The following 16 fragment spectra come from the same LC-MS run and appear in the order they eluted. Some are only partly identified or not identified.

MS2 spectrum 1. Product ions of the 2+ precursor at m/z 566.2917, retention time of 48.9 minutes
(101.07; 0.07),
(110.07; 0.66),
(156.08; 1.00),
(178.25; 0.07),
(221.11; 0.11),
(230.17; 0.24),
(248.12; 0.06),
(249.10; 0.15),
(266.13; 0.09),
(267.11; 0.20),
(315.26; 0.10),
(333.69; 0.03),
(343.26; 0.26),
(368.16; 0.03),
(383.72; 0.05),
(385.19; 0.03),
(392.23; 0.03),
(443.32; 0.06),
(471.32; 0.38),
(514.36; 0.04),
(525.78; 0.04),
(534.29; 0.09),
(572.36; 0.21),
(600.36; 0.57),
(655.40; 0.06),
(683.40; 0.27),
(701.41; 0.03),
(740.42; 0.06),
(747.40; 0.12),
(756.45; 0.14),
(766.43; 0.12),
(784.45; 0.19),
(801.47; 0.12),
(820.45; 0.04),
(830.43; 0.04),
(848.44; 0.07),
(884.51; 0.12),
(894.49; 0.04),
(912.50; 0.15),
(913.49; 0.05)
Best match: (+229.16)-LQEM(+15.99)TQH
ID confidence: high, 99%
Mods: a TMT 6/10/11-plex tag on the N-terminus and oxidation on M4
Precursor mass error: +8.4 ppm
Share of listed intensity explained: 79%
Cleavage: one end was not made by the enzyme
Order taken from the database: none
Explained peaks: 101.07 [immonium Q]; 110.07 [immonium H]; 156.08 [y1+]; 230.17 [tag ion]; 266.13 [y2-H2O+]; 267.11 [y2-NH3+]; 315.26 [a1+]; 343.26 [b1+]; 368.16 [y3-NH3+]; 385.19 [y3+]; 443.32 [a2+]; 471.32 [b2+]; 534.29 [p-CH4SO++]; 572.36 [a3+]; 600.36 [b3+]; 683.40 [b4-CH4SO+]; 747.40 [b4+]; 784.45 [b5-CH4SO+]; 820.45 [a5+]; 830.43 [b5-H2O+]; 848.44 [b5+]; 912.50 [b6-CH4SO+]

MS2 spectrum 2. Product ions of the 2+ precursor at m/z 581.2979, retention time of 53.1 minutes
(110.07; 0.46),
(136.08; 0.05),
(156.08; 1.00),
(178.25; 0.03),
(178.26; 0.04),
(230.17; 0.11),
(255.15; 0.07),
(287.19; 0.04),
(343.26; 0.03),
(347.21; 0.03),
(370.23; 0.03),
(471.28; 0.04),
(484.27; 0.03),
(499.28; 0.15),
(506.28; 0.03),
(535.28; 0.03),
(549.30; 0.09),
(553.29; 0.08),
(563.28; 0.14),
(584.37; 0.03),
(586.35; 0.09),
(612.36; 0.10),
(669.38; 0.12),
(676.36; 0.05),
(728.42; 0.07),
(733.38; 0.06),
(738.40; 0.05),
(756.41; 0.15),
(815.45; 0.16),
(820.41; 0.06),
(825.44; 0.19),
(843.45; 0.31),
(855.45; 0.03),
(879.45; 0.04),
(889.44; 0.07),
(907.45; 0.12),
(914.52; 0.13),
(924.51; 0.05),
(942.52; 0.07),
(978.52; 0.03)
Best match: (+229.16)-GM(+15.99)ELGSSVH
ID confidence: high, 99%
Mods: a TMT 6/10/11-plex tag on the N-terminus and oxidation on M2
Precursor mass error: +9.8 ppm
Share of listed intensity explained: 73%
Cleavage: one end was not made by the enzyme
Order taken from the database: M2-E3
Explained peaks: 110.07 [immonium H]; 156.08 [y1+]; 230.17 [tag ion]; 255.15 [y2+]; 287.19 [b1+]; 370.23 [b2-CH4SO+]; 499.28 [b3-CH4SO+]; 535.28 [a3+]; 549.30 [p-CH4SO++]; 563.28 [b3+]; 612.36 [b4-CH4SO+]; 669.38 [b5-CH4SO+]; 676.36 [b4+]; 733.38 [b5+]; 756.41 [b6-CH4SO+]; 820.41 [b6+]; 843.45 [b7-CH4SO+]; 879.45 [a7+]; 889.44 [b7-H2O+]; 907.45 [b7+]; 942.52 [b8-CH4SO+]

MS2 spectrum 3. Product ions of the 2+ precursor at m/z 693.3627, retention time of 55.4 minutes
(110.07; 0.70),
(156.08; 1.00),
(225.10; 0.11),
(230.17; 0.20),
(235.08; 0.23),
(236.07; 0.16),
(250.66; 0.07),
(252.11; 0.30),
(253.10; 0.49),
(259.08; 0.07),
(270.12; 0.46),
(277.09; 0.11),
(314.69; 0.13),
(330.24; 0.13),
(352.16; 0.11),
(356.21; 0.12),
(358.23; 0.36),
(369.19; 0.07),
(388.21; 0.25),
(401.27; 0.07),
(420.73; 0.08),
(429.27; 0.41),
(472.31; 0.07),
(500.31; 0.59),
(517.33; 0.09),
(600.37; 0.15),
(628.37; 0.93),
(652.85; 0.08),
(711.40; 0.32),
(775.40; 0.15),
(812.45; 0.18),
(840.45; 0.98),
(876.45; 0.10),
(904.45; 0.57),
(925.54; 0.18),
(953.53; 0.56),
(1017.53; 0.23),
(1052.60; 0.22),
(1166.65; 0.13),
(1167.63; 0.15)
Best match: (+229.16)-QAAQM(+15.99)ELVNH
ID confidence: high, 99%
Mods: a TMT 6/10/11-plex tag on the N-terminus and oxidation on M5
Precursor mass error: +9.8 ppm
Share of listed intensity explained: 84%
Cleavage: one end was not made by the enzyme
Order taken from the database: none
Explained peaks: 110.07 [immonium H]; 156.08 [y1+]; 230.17 [tag ion]; 252.11 [y2-H2O+]; 253.10 [y2-NH3+]; 259.08 [int M(+15.99)E-H2O]; 270.12 [y2+]; 277.09 [int M(+15.99)E]; 330.24 [a1+]; 352.16 [y3-NH3+]; 358.23 [b1+]; 369.19 [y3+]; 401.27 [a2+]; 429.27 [b2+]; 472.31 [a3+]; 500.31 [b3+]; 600.37 [a4+]; 628.37 [b4+]; 711.40 [b5-CH4SO+]; 775.40 [b5+]; 840.45 [b6-CH4SO+]; 876.45 [a6+]; 904.45 [b6+]; 953.53 [b7-CH4SO+]; 1017.53 [b7+]; 1052.60 [b8-CH4SO+]; 1166.65 [b9-CH4SO+]

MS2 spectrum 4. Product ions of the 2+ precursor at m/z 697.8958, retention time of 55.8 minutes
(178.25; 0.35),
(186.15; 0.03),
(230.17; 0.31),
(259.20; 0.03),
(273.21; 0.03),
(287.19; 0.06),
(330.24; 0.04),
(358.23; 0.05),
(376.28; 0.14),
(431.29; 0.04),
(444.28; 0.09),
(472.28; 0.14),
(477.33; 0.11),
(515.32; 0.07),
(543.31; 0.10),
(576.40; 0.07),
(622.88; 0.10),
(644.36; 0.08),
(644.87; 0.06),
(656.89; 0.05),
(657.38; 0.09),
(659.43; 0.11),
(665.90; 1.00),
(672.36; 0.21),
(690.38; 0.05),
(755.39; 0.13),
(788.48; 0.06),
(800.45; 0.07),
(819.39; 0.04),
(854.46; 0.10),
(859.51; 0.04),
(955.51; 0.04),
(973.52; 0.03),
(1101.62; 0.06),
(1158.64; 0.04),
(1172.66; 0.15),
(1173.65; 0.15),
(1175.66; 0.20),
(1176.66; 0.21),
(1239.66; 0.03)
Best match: (+229.16)-GANAEM(+15.99)VTK(+229.16)
ID confidence: high, 99%
Mods: a TMT 6/10/11-plex tag on the N-terminus, oxidation on M6 and a TMT 6/10/11-plex tag on K9
Precursor mass error: +9.3 ppm
Share of listed intensity explained: 63%
Cleavage: one end was not made by the enzyme
Order taken from the database: none
Explained peaks: 230.17 [tag ion]; 259.20 [a1+]; 287.19 [b1+]; 330.24 [a2+]; 358.23 [b2+]; 376.28 [y1+]; 444.28 [a3+]; 472.28 [b3+]; 477.33 [y2+]; 515.32 [a4+]; 543.31 [b4+]; 576.40 [y3+]; 644.36 [a5+]; 659.43 [y4-CH4SO+]; 665.90 [p-CH4SO++]; 672.36 [b5+]; 755.39 [b6-CH4SO+]; 788.48 [y5-CH4SO+]; 819.39 [b6+]; 854.46 [b7-CH4SO+]; 859.51 [y6-CH4SO+]; 955.51 [b8-CH4SO+]

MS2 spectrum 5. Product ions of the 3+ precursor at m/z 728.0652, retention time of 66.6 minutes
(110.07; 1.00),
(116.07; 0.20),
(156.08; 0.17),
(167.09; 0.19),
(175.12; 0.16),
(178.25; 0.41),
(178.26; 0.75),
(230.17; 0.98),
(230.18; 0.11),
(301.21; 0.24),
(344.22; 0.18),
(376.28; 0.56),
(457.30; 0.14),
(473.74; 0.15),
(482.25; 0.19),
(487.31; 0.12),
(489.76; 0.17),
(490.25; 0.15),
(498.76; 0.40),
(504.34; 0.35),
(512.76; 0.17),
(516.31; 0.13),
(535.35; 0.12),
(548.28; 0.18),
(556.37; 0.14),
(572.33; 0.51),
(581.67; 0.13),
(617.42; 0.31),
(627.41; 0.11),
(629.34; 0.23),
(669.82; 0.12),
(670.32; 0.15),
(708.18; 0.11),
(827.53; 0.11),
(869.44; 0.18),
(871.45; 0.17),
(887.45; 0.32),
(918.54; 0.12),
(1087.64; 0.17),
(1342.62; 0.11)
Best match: (+229.16)-INDQNGH(+15.99)AAGDQVLQK(+229.16)
ID confidence: medium, 65%
Also possible: something unlisted, very low, 35%
Explained peaks: 110.07 [immonium H]; 230.17 [tag ion]; 376.28 [y1+]; 457.30 [b2+]; 487.31 [y2-NH3+]; 504.34 [y2+]; 512.76 [b7++]; 548.28 [b8++]; 572.33 [b3+]; 617.42 [y3+]; 669.82 [b11++]; 670.32 [b11++ isotope]; 827.53 [y5-NH3+]; 871.45 [b6+]; 1087.64 [y8+]

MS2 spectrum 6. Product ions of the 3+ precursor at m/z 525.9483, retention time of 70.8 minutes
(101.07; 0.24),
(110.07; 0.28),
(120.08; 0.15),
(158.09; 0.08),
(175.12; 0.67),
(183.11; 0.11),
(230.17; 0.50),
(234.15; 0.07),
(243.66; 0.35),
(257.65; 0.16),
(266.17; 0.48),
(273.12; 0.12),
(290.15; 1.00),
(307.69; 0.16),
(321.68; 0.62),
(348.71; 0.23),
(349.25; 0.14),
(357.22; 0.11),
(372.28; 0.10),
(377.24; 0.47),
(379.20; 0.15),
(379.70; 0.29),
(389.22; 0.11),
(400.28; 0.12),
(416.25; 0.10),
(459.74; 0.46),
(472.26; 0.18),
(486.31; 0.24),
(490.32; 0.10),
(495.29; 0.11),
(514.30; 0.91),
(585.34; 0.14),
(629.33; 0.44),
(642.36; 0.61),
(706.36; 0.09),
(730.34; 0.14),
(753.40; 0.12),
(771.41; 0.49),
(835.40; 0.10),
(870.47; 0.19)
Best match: (+229.16)-FHQVEGLM(+15.99)VDR
ID confidence: high, 99%
Mods: a TMT 6/10/11-plex tag on the N-terminus and oxidation on M8
Precursor mass error: +9.7 ppm
Share of listed intensity explained: 67%
Cleavage: one end was not made by the enzyme
Order taken from the database: G6-M8
Explained peaks: 101.07 [immonium Q]; 110.07 [immonium H]; 120.08 [immonium F]; 158.09 [y1-NH3+]; 175.12 [y1+]; 230.17 [tag ion]; 257.65 [b2++]; 273.12 [y2-NH3+]; 290.15 [y2+]; 321.68 [b3++]; 349.25 [a1+]; 377.24 [b1+]; 389.22 [y3+]; 472.26 [y4-CH4SO+]; 486.31 [a2+]; 514.30 [b2+]; 585.34 [y5-CH4SO+]; 642.36 [b3+]; 706.36 [y6+]; 771.41 [y7-CH4SO+]; 835.40 [y7+]; 870.47 [b5+]

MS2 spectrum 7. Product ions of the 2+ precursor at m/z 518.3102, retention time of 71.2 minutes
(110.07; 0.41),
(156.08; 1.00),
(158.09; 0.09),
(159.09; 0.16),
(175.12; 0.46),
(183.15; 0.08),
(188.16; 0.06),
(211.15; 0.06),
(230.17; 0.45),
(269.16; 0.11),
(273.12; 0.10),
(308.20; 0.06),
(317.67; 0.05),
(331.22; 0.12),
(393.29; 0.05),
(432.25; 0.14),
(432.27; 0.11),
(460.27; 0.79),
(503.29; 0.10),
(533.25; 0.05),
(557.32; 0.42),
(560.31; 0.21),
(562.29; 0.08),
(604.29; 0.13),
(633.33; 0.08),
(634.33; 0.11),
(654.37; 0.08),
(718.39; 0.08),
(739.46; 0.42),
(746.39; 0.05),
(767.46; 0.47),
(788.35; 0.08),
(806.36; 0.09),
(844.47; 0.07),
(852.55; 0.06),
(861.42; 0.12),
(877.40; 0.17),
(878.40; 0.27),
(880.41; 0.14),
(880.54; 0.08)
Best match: (+229.16)-TEPPLIH
ID confidence: high, 98%
Mods: a TMT 6/10/11-plex tag on the N-terminus
Precursor mass error: +9.2 ppm
Share of listed intensity explained: 62%
Cleavage: one end was not made by the enzyme
Order taken from the database: none
Explained peaks: 110.07 [immonium H]; 156.08 [y1+]; 183.15 [int PL-CO]; 211.15 [int PL]; 230.17 [tag ion]; 269.16 [y2+]; 308.20 [int PPL]; 331.22 [b1+]; 432.27 [a2+]; 460.27 [b2+]; 557.32 [b3+]; 654.37 [b4+]; 739.46 [a5+]; 767.46 [b5+]; 852.55 [a6+]; 880.54 [b6+]

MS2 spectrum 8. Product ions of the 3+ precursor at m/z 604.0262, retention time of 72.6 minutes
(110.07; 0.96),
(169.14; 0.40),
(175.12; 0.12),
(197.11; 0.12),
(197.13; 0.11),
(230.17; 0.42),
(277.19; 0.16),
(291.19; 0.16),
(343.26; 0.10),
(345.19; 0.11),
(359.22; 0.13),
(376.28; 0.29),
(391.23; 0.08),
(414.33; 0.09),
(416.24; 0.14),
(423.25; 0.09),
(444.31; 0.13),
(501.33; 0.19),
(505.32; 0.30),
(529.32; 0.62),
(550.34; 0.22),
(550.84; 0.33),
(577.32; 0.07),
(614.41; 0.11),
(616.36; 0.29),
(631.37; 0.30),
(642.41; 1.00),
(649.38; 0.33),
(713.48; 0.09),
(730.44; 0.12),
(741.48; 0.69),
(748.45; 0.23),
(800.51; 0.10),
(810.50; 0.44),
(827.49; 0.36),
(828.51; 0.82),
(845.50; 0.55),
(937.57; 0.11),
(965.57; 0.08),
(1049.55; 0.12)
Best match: unknown

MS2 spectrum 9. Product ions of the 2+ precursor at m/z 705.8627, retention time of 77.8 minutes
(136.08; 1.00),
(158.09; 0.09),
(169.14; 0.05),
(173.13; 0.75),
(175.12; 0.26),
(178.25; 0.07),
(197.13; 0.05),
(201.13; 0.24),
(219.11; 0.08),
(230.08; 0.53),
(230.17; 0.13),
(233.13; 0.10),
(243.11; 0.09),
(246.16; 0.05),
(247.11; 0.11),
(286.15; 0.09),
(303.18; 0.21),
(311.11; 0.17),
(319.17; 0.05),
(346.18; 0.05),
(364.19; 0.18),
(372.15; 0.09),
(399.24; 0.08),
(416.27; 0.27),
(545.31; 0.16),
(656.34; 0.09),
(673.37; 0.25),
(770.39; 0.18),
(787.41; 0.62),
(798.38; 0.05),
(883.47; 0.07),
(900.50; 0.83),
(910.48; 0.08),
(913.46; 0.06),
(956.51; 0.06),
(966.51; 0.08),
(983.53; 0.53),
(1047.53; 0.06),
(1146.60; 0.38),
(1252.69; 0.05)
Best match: SLYM(+15.99)LNQELGAR
ID confidence: high, 99%
Mods: oxidation on M4
Precursor mass error: +9.6 ppm
Share of listed intensity explained: 81%
Order taken from the database: S1-L2
Explained peaks: 136.08 [immonium Y]; 158.09 [y1-NH3+]; 173.13 [a2+]; 175.12 [y1+]; 201.13 [b2+]; 243.11 [int NQ]; 246.16 [y2+]; 286.15 [y3-NH3+]; 303.18 [y3+]; 311.11 [int YM(+15.99)]; 346.18 [b3-H2O+]; 364.19 [b3+]; 372.15 [int NQE]; 399.24 [y4-NH3+]; 416.27 [y4+]; 545.31 [y5+]; 656.34 [y6-NH3+]; 673.37 [y6+]; 770.39 [y7-NH3+]; 787.41 [y7+]; 883.47 [y8-NH3+]; 900.50 [y8+]; 983.53 [y9-CH4SO+]; 1047.53 [y9+]; 1146.60 [y10-CH4SO+]

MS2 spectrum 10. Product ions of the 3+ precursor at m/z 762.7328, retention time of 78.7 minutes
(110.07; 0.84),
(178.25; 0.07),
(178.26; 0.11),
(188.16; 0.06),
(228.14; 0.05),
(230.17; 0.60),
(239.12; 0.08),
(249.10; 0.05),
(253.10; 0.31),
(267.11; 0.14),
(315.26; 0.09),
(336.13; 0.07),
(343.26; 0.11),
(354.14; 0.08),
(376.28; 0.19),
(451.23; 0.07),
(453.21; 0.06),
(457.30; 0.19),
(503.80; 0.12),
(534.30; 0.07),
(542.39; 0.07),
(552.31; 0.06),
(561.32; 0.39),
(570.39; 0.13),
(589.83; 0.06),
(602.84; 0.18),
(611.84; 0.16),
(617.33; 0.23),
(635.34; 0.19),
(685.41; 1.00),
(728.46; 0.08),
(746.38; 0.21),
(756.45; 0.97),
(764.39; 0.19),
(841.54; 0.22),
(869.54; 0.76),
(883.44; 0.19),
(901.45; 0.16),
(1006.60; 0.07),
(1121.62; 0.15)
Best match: (+229.16)-LNLDAIHDTVHEM(+31.99)C(+57.02)K(+229.16)
ID confidence: fairly high, 90%
Mods: a TMT 6/10/11-plex tag on the N-terminus, dioxidation on M13, carbamidomethylation on C14 and a TMT 6/10/11-plex tag on K15
Precursor mass error: +9.4 ppm
Share of listed intensity explained: 82%
Order taken from the database: V10-C14
Explained peaks: 110.07 [immonium H]; 228.14 [int NL]; 230.17 [tag ion]; 239.12 [int HE-CO]; 249.10 [int HE-H2O]; 253.10 [int HD]; 267.11 [int HE]; 315.26 [a1+]; 336.13 [int HDT-H2O]; 343.26 [b1+]; 354.14 [int HDT]; 376.28 [y1+]; 453.21 [int HDTV]; 457.30 [b2+]; 503.80 [b7++]; 542.39 [a3+]; 552.31 [b8-H2O++]; 561.32 [b8++]; 570.39 [b3+]; 602.84 [b9-H2O++]; 611.84 [b9++]; 685.41 [b4+]; 728.46 [a5+]; 756.45 [b5+]; 841.54 [a6+]; 869.54 [b6+]; 1006.60 [b7+]; 1121.62 [b8+]

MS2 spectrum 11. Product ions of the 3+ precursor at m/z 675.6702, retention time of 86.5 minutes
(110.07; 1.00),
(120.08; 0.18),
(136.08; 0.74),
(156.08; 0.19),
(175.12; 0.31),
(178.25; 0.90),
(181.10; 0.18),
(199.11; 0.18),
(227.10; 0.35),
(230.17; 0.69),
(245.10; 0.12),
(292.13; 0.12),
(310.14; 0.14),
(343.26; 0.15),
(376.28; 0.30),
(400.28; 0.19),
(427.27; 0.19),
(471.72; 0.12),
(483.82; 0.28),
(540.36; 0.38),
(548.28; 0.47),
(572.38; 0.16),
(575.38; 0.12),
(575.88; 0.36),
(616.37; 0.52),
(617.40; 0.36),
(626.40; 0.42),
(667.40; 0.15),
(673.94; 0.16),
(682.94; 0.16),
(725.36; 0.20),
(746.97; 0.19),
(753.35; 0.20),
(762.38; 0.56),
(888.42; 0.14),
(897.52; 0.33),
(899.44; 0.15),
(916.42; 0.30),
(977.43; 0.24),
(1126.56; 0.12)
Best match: (+229.16)-M(+31.99)ISC(+57.02)YPIHPEVFDR
ID confidence: low, 40%
Also possible: something unlisted, low, 60%
Explained peaks: 110.07 [immonium H]; 120.08 [immonium F]; 136.08 [immonium Y]; 175.12 [y1+]; 230.17 [tag ion]; 725.36 [a4+]; 753.35 [b4+]; 762.38 [y6+]; 888.42 [a5+]; 899.44 [y7+]; 916.42 [b5+]; 1126.56 [b7+]

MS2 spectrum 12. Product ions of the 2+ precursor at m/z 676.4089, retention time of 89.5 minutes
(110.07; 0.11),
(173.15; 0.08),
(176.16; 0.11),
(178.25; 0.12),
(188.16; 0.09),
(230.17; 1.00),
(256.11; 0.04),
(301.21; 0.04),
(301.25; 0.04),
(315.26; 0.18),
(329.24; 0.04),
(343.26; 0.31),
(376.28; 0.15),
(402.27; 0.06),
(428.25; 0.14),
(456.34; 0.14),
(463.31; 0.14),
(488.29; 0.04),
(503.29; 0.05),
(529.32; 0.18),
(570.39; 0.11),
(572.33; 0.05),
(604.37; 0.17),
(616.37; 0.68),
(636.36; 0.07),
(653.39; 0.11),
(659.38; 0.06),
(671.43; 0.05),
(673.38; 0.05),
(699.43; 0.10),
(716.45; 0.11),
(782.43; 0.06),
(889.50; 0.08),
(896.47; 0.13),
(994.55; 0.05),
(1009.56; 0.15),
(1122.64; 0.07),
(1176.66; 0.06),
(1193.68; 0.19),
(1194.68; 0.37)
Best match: (+229.16)-LLNEW(+3.99)SK(+229.16)
ID confidence: fairly high, 90%
Mods: a TMT 6/10/11-plex tag on the N-terminus, oxidation to kynurenine on W5 and a TMT 6/10/11-plex tag on K7
Precursor mass error: +8.8 ppm
Share of listed intensity explained: 48%
Order taken from the database: none
Explained peaks: 230.17 [tag ion]; 315.26 [a1+]; 343.26 [b1+]; 376.28 [y1+]; 456.34 [b2+]; 463.31 [y2+]; 570.39 [b3+]; 636.36 [y3-NH3+]; 653.39 [y3+]; 671.43 [a4+]; 699.43 [b4+]; 782.43 [y4+]; 889.50 [b5+]; 896.47 [y5+]; 1009.56 [y6+]

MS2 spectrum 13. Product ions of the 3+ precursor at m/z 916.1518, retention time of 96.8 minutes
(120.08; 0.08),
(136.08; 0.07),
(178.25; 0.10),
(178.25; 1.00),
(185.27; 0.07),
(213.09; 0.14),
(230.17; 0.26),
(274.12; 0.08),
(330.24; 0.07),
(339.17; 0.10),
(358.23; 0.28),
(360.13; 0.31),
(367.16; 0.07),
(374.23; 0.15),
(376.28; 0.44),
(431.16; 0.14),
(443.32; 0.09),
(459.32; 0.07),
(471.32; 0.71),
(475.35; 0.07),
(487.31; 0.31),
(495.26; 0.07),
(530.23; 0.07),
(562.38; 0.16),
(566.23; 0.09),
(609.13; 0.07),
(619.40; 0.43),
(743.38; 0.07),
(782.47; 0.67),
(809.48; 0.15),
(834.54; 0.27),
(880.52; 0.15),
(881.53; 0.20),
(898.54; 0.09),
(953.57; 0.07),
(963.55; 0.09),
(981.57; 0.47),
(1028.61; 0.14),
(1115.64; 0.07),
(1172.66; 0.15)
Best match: (+229.16)-QIP(+15.99)PQATPDM(+15.99)AYGSFVYGSVK(+229.16)
ID confidence: very low, 30%
Also possible: (+229.16)-QIPP(+15.99)QATPDM(+15.99)AYGSFVYGSVK(+229.16), very low, 30%; something unlisted, low, 40%
The fragments leave the site open.
Explained peaks for the leading candidate: 120.08 [immonium F]; 136.08 [immonium Y]; 213.09 [int PD]; 230.17 [tag ion]; 330.24 [a1+]; 339.17 [int P(+15.99)PQ]; 358.23 [b1+]; 360.13 [int PDM(+15.99)]; 376.28 [y1+]; 431.16 [int PDM(+15.99)A]; 443.32 [a2+]; 471.32 [b2+]; 475.35 [y2+]; 495.26 [int PQATP]; 562.38 [y3+]; 619.40 [y4+]; 782.47 [y5+]; 809.48 [b5+]; 880.52 [b6+]; 881.53 [y6+]; 953.57 [a7+]; 963.55 [b7-H2O+]; 981.57 [b7+]; 1028.61 [y7+]; 1115.64 [y8+]; 1172.66 [y9+]

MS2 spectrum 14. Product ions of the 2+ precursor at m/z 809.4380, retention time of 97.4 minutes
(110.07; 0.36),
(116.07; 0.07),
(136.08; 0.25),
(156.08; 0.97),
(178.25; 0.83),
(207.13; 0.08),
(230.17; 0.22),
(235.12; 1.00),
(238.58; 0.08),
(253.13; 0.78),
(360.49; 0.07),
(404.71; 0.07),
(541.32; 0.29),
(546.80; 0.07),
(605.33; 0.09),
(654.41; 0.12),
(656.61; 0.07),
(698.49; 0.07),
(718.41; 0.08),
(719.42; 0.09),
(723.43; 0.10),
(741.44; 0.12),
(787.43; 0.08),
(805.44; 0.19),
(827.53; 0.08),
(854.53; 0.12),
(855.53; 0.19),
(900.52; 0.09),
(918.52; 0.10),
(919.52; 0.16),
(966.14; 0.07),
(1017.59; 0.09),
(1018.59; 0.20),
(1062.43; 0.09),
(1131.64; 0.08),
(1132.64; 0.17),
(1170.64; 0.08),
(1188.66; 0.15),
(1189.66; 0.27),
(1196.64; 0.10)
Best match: (+229.16)-M(+15.99)VELSLYNGIPH
ID confidence: high, 99%
Mods: a TMT 6/10/11-plex tag on the N-terminus and oxidation on M1
Precursor mass error: +11.1 ppm
Share of listed intensity explained: 63%
Cleavage: one end was not made by the enzyme
Order taken from the database: M1-E3, Y7-I10
Explained peaks: 110.07 [immonium H]; 136.08 [immonium Y]; 156.08 [y1+]; 230.17 [tag ion]; 235.12 [y2-H2O+]; 253.13 [y2+]; 541.32 [b3-CH4SO+]; 605.33 [b3+]; 654.41 [b4-CH4SO+]; 718.41 [b4+]; 741.44 [b5-CH4SO+]; 787.43 [b5-H2O+]; 805.44 [b5+]; 854.53 [b6-CH4SO+]; 900.52 [b6-H2O+]; 918.52 [b6+]; 1017.59 [b7-CH4SO+]; 1131.64 [b8-CH4SO+]; 1188.66 [b9-CH4SO+]

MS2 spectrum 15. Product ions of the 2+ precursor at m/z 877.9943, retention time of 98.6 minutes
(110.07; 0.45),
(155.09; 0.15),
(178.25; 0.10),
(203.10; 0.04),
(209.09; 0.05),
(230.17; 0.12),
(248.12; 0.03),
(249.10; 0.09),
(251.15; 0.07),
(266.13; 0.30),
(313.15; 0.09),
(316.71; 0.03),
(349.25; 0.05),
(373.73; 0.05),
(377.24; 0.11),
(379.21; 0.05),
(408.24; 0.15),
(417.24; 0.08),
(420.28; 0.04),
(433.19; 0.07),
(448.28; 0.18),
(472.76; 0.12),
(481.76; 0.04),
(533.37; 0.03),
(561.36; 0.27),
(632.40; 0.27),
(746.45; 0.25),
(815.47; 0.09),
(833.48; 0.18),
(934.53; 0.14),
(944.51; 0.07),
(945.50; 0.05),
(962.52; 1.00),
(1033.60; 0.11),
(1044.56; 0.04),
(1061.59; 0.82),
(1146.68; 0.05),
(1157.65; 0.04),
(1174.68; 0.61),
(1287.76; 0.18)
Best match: (+229.16)-FALANSEVLIHQPS
ID confidence: high, 99%
Mods: a TMT 6/10/11-plex tag on the N-terminus
Precursor mass error: +10.0 ppm
Share of listed intensity explained: 85%
Cleavage: one end was not made by the enzyme
Order taken from the database: H11-Q12, P13-S14
Explained peaks: 110.07 [immonium H]; 203.10 [y2+]; 230.17 [tag ion]; 251.15 [int IH]; 266.13 [int HQ]; 313.15 [y3-H2O+]; 349.25 [a1+]; 377.24 [b1+]; 379.21 [int IHQ]; 420.28 [a2+]; 448.28 [b2+]; 533.37 [a3+]; 561.36 [b3+]; 632.40 [b4+]; 746.45 [b5+]; 815.47 [b6-H2O+]; 833.48 [b6+]; 934.53 [a7+]; 944.51 [b7-H2O+]; 945.50 [b7-NH3+]; 962.52 [b7+]; 1033.60 [a8+]; 1044.56 [b8-NH3+]; 1061.59 [b8+]; 1146.68 [a9+]; 1157.65 [b9-NH3+]; 1174.68 [b9+]; 1287.76 [b10+]

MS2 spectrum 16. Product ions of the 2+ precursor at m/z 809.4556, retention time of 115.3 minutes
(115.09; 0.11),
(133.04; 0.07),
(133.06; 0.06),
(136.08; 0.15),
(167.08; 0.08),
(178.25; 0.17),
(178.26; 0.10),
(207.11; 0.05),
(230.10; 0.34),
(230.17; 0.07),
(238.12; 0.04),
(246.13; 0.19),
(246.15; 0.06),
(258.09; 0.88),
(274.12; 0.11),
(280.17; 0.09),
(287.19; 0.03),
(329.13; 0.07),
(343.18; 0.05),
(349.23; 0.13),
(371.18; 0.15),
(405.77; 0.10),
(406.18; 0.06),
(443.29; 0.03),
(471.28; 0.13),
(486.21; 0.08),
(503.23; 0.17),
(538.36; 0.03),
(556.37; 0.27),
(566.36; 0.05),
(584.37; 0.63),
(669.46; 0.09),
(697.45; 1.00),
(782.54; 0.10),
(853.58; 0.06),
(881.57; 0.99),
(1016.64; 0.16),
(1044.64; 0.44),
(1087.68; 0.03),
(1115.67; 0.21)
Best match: (+229.16)-GPSIIIAYAPC(+57.02)IN
ID confidence: high, 99%
Mods: a TMT 6/10/11-plex tag on the N-terminus and carbamidomethylation on C11
Precursor mass error: +10.3 ppm
Share of listed intensity explained: 86%
Cleavage: one end was not made by the enzyme
Order taken from the database: P2-S3, I6-A7
Explained peaks: 133.04 [immonium C(cam)]; 133.06 [y1+]; 136.08 [immonium Y]; 230.10 [int PC(+57.02)-CO]; 230.17 [tag ion]; 246.13 [int C(+57.02)I-CO]; 246.15 [y2+]; 258.09 [int PC(+57.02)]; 274.12 [int C(+57.02)I]; 287.19 [b1+]; 329.13 [int APC(+57.02)]; 371.18 [int PC(+57.02)I]; 406.18 [y3+]; 443.29 [a3+]; 471.28 [b3+]; 486.21 [y4-NH3+]; 503.23 [y4+]; 556.37 [a4+]; 566.36 [b4-H2O+]; 584.37 [b4+]; 669.46 [a5+]; 697.45 [b5+]; 853.58 [a7+]; 881.57 [b7+]; 1016.64 [a8+]; 1044.64 [b8+]; 1087.68 [a9+]; 1115.67 [b9+]

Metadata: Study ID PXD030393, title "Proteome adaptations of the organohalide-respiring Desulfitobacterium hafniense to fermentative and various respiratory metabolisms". The material is from Desulfitobacterium hafniense DCB-2. Conditions of this sample: strain: DCB-2; material: cells; extract: OFF-Gel peptide fraction; fraction: 05. Proteins were digested with trypsin. MS instrument: Orbitrap Fusion Lumos | fragmentation: HCD.